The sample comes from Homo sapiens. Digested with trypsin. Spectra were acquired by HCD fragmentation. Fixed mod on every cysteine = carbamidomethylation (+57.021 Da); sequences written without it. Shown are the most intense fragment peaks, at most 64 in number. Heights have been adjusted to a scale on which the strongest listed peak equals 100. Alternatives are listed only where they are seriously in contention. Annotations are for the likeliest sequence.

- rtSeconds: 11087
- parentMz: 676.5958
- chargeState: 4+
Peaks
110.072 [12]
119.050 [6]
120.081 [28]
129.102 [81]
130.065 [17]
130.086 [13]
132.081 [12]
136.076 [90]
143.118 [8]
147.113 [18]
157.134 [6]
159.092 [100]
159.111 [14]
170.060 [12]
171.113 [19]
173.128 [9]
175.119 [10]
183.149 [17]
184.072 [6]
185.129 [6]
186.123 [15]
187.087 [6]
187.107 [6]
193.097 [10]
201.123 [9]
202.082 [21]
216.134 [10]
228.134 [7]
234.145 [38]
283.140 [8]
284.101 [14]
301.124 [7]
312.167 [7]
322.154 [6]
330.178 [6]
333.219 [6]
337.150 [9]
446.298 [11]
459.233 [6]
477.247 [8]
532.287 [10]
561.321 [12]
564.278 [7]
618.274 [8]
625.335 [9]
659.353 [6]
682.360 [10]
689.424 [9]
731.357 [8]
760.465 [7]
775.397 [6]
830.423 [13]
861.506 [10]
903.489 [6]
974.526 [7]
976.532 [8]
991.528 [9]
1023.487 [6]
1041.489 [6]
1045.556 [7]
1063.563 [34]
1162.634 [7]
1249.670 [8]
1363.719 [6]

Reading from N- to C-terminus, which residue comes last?
Lysine, i.e. K.

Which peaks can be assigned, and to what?
Imm-F 120.081, y1-H2O 129.102, y1-NH3 130.086, Imm-Y 136.076, a2 143.118, y1 147.113, Imm-W 159.092, int. SV-CO 159.111, b2 171.113, int. SL-CO 173.128, int. NS-H2O 184.072, int. GK 186.123, int. SV 187.107, int. SL 201.123, int. NS 202.082, y2-H2O 216.134, y2 234.145, b7-H2O++ 330.178, y3 333.219, y4 446.298, b10-NH3++ 459.233, y10++ 532.287, y5 561.321, y12++ 625.335, b7-H2O 659.353, y13++ 682.360, y6 689.424, y7 760.465, y14++ 775.397, y8 861.506, y9 976.532, b11 991.528, y10-H2O 1045.556, y10 1063.563, y11 1162.634, y12 1249.670, y13 1363.719

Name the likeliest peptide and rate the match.
1. IGSGKFSLSGGYWNSVSDTAKDLVSK [almost certain]

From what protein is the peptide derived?
Ribosomal protein S6 kinase alpha-3 (RPS6KA3, P51812), residues 633 to 658.

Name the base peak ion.
mz=159.092; ion=Imm-W; description=the immonium ion of tryptophan

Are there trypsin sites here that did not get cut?
The number of missed sites is 2: after K5 and K21.

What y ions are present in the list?
y1, y2, y3, y4, y5, y6, y7, y8, y9, y10, y11, y12, y13 and y14.